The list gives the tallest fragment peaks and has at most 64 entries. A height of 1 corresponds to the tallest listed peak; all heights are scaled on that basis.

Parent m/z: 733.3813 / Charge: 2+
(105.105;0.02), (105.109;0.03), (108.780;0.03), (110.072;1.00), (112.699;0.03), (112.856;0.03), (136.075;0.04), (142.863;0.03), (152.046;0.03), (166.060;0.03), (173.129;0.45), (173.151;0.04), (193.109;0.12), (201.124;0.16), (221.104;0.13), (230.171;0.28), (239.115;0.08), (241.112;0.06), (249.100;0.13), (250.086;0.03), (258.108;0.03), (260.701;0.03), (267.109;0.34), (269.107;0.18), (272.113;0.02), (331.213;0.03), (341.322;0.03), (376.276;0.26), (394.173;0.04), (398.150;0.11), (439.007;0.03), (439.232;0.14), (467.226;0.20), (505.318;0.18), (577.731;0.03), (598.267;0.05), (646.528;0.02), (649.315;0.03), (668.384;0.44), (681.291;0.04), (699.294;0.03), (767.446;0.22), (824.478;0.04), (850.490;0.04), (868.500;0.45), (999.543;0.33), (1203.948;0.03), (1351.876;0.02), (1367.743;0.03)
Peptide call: TVEHMTVYEK(tmt)
Confidence: very strong
Modified residues: a TMT 6/10/11-plex tag on K10 | Molecular formula: C62[13C]4H105N14[15N]O20S | Mass error: -0.3 ppm | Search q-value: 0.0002 | Source protein: Glycerophosphocholine cholinephosphodiesterase ENPP6 (Enpp6, Q8BGN3) | Location: 292-301 | Precursor neutral mass: 1464.748 Da
Ions assigned:
110.07  immonium H
136.08  immonium Y
173.13  a2
201.12  b2
230.17  tag ion
239.12  internal EH-CO
241.11  internal HM-CO
249.10  internal EH-H2O
267.11  internal EH
269.11  internal HM
376.28  y1
398.15  internal EHM
439.23  a4
467.23  b4
505.32  y2
598.27  b5
668.38  y3
767.45  y4
850.49  y5-H2O
868.50  y5
999.54  y6

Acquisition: Taxonomy: Mus musculus. Myelin purified from brain by sucrose gradient; acetone precipitation, DTT reduction, acrylamide alkylation, trypsin digestion, TMTsixplex labelling, OFFGEL fractionation (12 fractions), StageTip desalting; Easy-nLC C18 60 min gradient, Orbitrap Velos HCD top10. Sample conditions: material: brain myelin; mixed conditions: wild type and FA2H knockout at 6, 13 and 17 months. Peptides were produced with trypsin as the protease. Instrument = LTQ Orbitrap Velos. The peak lists were processed by MaxQuant, which moves fragments of known charge to their 1+ m/z.